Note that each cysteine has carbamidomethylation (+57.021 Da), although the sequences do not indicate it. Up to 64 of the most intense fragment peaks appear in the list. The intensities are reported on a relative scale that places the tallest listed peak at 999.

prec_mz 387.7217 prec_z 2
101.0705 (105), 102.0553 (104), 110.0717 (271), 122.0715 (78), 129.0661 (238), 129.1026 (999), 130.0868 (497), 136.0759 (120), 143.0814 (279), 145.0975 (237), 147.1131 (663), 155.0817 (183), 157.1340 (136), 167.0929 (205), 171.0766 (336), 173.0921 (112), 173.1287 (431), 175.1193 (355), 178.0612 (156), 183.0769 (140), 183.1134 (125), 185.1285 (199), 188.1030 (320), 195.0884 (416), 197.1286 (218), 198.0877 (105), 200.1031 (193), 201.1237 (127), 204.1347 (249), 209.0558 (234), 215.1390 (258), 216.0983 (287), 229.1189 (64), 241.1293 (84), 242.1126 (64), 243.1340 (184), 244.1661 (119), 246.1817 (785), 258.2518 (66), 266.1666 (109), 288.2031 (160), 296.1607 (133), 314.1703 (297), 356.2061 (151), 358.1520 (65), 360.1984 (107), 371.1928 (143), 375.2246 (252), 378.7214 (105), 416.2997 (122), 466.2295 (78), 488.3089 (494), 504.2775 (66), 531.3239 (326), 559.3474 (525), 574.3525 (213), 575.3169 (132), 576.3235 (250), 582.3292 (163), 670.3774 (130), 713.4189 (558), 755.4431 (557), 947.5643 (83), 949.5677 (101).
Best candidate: NTAIEVK
Confidence: 0.99
Modifications: none
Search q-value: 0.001
Organism: Drosophila melanogaster
Measured neutral mass: 773.429 Da
Residues the ladder does not order: N1-T2
Labelled peaks: 102.0553 (immonium E) | 129.1026 (y1-H2O) | 130.0868 (y1-NH3) | 147.1131 (y1) | 188.1030 (a2) | 198.0877 (b2-H2O) | 216.0983 (b2) | 246.1817 (y2) | 296.1607 (internal AIE-H2O) | 314.1703 (internal AIE) | 375.2246 (y3) | 378.7214 (precursor-H2O 2+) | 488.3089 (y4) | 559.3474 (y5)

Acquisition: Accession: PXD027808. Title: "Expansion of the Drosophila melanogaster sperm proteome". The sample was obtained from Drosophila melanogaster. Experimental condition: strain: w1118; material: sperm from seminal vesicles; time: 7 days old; medium: cornmeal medium. Peptides were generated by digestion with trypsin. Source instrument: Q Exactive.